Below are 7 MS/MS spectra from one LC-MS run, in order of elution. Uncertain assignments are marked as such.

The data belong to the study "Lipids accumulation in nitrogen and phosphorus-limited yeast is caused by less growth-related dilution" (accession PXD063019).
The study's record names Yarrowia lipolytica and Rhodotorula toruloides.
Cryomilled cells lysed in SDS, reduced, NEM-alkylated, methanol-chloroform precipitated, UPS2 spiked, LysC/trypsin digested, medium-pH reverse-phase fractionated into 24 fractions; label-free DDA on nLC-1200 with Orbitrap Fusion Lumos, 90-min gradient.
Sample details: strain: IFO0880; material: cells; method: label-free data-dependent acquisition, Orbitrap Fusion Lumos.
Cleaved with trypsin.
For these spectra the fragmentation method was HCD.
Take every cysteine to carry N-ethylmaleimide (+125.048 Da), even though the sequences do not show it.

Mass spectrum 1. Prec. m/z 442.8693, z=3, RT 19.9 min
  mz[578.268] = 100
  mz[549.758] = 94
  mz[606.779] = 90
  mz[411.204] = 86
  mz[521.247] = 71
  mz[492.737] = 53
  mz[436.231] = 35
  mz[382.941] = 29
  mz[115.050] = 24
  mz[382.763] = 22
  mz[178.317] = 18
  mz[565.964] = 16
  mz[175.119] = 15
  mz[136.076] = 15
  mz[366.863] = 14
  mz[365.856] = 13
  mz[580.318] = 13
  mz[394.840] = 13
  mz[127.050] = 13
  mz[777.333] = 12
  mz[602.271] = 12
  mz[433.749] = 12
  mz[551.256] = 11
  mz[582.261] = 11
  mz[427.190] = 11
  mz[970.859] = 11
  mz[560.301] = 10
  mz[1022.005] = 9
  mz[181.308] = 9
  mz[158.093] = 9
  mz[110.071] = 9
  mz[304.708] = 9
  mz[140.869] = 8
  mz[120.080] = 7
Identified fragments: 175.119 = y1, 436.231 = y4, 551.256 = y5, 411.204 = y8++, 492.737 = y9++, 521.247 = y10++, 549.758 = y11++, 578.268 = y12++, 606.779 = y13++, 115.050 = b2, 158.093 = y1-NH3, 120.080 = immonium F, 136.076 = immonium Y
Candidate peptides:
#1 GGGGGGYGGRN[Deamidated]GFGR, 0.98
Formula: C54H79N21O19
Order not shown by the fragments: G8-R10, G12-G14

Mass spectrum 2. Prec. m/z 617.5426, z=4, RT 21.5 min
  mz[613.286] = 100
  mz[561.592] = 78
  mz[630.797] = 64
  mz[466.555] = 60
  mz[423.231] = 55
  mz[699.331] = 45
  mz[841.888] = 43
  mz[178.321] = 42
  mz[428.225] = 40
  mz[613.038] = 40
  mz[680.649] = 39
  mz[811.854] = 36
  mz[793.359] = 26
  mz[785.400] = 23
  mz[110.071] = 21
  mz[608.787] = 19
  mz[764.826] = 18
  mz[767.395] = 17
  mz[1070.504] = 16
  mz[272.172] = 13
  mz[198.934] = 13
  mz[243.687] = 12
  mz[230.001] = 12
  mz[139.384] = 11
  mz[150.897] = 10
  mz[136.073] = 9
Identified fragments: 423.231 = y8++, 630.797 = y12++, 699.331 = y13++, 466.555 = y13+++, 793.359 = y15++, 841.888 = y16++, 561.592 = y16+++, 680.649 = y20+++, 428.225 = b4, 785.400 = b8, 1070.504 = b11, 811.854 = b16++, 613.038 = prec-H2O++++, 613.286 = prec-NH3++++, 110.071 = immonium H
Candidate peptides:
#1 RGVN[Deamidated]GVNSPGMHNEGDAASRPTSR, 0.85
Formula: C97H159N37O37S
Order not shown by the fragments: R1-N4, G5-S8, G10-M11, N13-D16, A17-R24

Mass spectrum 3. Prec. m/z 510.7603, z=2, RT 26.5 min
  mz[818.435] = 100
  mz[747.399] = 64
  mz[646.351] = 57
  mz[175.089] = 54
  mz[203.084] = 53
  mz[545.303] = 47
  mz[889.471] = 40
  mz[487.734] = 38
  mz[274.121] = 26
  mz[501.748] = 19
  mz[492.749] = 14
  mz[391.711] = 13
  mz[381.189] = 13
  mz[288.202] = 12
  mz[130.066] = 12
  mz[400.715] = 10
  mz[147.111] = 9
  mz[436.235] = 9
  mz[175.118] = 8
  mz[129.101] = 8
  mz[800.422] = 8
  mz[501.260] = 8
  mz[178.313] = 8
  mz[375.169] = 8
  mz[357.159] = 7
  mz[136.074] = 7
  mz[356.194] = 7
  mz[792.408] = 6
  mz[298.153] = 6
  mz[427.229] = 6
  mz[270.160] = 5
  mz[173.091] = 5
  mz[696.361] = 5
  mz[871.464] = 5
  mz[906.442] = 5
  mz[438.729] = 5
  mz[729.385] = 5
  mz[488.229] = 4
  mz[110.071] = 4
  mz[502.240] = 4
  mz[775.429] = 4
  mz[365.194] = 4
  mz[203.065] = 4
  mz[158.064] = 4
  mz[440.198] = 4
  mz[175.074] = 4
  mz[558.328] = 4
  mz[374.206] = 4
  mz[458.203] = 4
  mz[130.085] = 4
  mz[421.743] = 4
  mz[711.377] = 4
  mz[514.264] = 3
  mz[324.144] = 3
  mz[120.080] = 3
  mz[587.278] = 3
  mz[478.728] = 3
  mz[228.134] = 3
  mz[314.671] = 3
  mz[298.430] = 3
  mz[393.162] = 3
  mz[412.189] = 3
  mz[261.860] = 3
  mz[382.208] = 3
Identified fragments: 175.118 = y1, 288.202 = y2, 545.303 = y5, 646.351 = y6, 747.399 = y7, 374.206 = y7++, 818.435 = y8, 889.471 = y9, 203.084 = b2, 274.121 = b3, 375.169 = b4, 314.671 = y6-H2O++, 729.385 = y7-H2O, 365.194 = y7-H2O++, 800.422 = y8-H2O, 400.715 = y8-H2O++, 871.464 = y9-H2O, 436.235 = y9-H2O++, 357.159 = b4-H2O, 458.203 = b5-H2O, 175.089 = a2, 173.091 = internal-AT
Candidate peptides:
#1 MAATTGAEIR, 0.99
Formula: C41H73N13O15S
Order not shown by the fragments: G6-E8

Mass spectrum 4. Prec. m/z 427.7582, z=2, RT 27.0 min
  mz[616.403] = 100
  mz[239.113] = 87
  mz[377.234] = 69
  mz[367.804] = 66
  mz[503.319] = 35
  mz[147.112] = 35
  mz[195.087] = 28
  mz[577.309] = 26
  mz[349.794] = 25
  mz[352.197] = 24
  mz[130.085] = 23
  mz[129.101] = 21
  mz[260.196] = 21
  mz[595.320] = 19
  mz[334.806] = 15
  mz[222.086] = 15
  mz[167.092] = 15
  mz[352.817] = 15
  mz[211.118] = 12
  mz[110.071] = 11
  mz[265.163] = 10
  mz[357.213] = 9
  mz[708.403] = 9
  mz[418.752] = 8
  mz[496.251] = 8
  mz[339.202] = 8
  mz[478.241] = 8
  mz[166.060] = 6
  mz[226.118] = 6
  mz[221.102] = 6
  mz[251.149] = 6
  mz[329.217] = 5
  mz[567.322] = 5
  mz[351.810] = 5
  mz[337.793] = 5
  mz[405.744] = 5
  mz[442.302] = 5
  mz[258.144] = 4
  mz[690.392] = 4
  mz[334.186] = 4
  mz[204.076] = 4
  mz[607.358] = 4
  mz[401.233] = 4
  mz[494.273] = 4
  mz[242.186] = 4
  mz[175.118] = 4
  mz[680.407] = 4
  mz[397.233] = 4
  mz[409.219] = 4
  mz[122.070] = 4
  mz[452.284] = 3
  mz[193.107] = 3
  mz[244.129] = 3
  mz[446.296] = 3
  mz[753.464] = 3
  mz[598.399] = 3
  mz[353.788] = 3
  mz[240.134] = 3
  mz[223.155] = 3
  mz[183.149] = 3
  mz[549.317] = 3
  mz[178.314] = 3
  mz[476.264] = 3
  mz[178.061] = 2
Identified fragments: 147.112 = y1, 260.196 = y2, 446.296 = y4, 503.319 = y5, 616.403 = y6, 753.464 = y7, 377.234 = y7++, 239.113 = b2, 352.197 = b3, 409.219 = b4, 496.251 = b5, 595.320 = b6, 708.403 = b7, 129.101 = y1-H2O, 130.085 = y1-NH3, 242.186 = y2-H2O, 221.102 = b2-H2O, 334.186 = b3-H2O, 478.241 = b5-H2O, 577.309 = b6-H2O, 690.392 = b7-H2O, 211.118 = a2, 567.322 = a6, 680.407 = a7, 418.752 = prec-H2O++, 223.155 = internal-HL-CO, 226.118 = internal-GSV-H2O, 240.134 = internal-LGS-H2O, 244.129 = internal-GSV, 251.149 = internal-HL, 258.144 = internal-LGS, 357.213 = internal-LGSV, 110.071 = immonium H
Candidate peptides:
#1 THLGSVLK, 0.99
Formula: C38H67N11O11
Order not shown by the fragments: none

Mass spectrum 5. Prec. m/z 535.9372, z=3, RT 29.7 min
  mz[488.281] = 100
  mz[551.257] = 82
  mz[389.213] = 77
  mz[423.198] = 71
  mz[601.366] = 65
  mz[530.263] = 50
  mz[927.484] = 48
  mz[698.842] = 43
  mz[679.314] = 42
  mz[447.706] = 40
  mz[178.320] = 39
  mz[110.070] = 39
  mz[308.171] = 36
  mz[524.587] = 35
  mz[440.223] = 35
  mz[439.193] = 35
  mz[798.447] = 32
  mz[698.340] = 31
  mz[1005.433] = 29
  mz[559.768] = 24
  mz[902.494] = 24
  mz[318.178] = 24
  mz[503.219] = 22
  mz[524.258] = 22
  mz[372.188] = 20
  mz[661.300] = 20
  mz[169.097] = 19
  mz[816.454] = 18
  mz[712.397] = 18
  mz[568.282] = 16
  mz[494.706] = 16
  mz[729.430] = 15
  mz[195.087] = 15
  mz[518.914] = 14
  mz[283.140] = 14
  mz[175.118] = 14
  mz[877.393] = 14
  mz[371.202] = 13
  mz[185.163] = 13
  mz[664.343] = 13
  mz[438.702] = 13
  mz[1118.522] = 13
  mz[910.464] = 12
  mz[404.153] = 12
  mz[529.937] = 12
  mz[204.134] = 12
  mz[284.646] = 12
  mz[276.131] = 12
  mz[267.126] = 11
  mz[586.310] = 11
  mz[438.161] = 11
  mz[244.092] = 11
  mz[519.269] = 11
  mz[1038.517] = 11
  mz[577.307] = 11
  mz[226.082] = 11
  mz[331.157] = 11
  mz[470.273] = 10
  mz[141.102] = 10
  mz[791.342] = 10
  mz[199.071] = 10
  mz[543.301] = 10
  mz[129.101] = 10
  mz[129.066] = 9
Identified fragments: 204.134 = y2, 318.178 = y3, 389.213 = y4, 488.281 = y5, 601.366 = y6, 729.430 = y7, 816.454 = y8, 927.484 = y9, 195.087 = b2, 308.171 = b3, 423.198 = b4, 551.257 = b5, 276.131 = b5++, 679.314 = b6, 439.193 = b8++, 1005.433 = b9, 503.219 = b9++, 1118.522 = b10, 559.768 = b10++, 129.101 = y1-H2O, 371.202 = y4-H2O, 372.188 = y4-NH3, 712.397 = y7-NH3, 798.447 = y8-H2O, 910.464 = y9-NH3, 1038.517 = y10-NH3, 519.269 = y10-H2O++, 267.126 = b5-H2O++, 661.300 = b6-H2O, 331.157 = b6-H2O++, 494.706 = b9-NH3++, 529.937 = prec-H2O+++, 530.263 = prec-NH3+++, 199.071 = internal-E[Dehydrated]S, 244.092 = internal-DQ, 110.070 = immonium H
Candidate peptides:
#1 HGIDQQE[Dehydrated]SQLVANGK, 0.50
#2 HGIDQQES[Dehydrated]QLVANGK, 0.35
Too few site-determining ions to place the modification firmly.

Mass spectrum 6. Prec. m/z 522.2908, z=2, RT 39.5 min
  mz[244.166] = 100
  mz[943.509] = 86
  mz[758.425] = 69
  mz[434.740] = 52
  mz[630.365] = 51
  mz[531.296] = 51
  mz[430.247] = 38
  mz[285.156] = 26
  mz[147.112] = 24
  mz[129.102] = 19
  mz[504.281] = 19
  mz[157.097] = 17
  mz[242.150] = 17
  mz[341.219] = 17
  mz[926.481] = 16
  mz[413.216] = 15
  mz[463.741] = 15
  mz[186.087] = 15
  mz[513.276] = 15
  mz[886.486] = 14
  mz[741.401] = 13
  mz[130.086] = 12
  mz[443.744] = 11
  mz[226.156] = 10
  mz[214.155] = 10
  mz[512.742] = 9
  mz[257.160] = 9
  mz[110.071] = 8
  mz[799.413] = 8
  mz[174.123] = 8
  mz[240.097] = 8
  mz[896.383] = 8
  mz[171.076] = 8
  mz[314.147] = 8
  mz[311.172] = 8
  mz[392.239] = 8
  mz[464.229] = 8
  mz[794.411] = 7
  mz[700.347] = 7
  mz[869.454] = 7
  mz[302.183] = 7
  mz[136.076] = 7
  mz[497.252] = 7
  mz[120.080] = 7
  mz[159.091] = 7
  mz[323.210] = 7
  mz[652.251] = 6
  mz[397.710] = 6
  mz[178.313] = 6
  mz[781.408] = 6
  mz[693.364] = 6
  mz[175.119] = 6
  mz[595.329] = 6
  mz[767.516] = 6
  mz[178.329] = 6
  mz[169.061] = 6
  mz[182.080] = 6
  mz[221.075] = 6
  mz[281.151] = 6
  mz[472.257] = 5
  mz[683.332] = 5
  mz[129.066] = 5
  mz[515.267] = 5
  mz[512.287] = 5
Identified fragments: 147.112 = y1, 244.166 = y2, 430.247 = y3, 531.296 = y4, 630.365 = y5, 758.425 = y6, 886.486 = y7, 443.744 = y7++, 943.509 = y8, 472.257 = y8++, 157.097 = b2, 285.156 = b3, 413.216 = b4, 512.287 = b5, 799.413 = b7, 130.086 = y1-NH3, 226.156 = y2-H2O, 741.401 = y6-NH3, 869.454 = y7-NH3, 434.740 = y7-H2O++, 926.481 = y8-NH3, 463.741 = y8-NH3++, 595.329 = b6-H2O, 781.408 = b7-H2O, 129.102 = a2, 257.160 = a3, 513.276 = prec-NH3++, 186.087 = internal-GQ, 314.147 = internal-GQQ, 515.267 = internal-QVTW, 159.091 = immonium W
Candidate peptides:
#1 VGQQVTWPK selected as M+1, 0.99
Formula: C48H75N13O13
Order not shown by the fragments: none

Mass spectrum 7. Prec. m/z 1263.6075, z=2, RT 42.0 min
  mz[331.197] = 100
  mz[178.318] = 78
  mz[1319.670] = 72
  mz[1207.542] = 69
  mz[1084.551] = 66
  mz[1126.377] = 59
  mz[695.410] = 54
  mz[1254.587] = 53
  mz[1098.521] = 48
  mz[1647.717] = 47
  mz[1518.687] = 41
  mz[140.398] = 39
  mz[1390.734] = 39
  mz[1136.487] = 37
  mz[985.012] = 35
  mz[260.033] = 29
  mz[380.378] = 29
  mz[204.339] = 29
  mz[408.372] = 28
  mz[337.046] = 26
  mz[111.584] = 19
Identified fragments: 331.197 = y3, 695.410 = y7, 1319.670 = y13, 1390.734 = y14, 985.012 = y20++, 1084.551 = y23++, 1136.487 = b12, 1207.542 = b13, 1518.687 = b16, 1647.717 = b17, 1098.521 = b23++, 1254.587 = prec-H2O++
Candidate peptides:
#1 NEDAGAPAHTTAAPVDEPSPPAVPSK, 0.90
Formula: C108H168N30O40
Order not shown by the fragments: N1-D3, A4-A6, P7-A12, P14-D16, P18-S19, P20-V23, P24-K26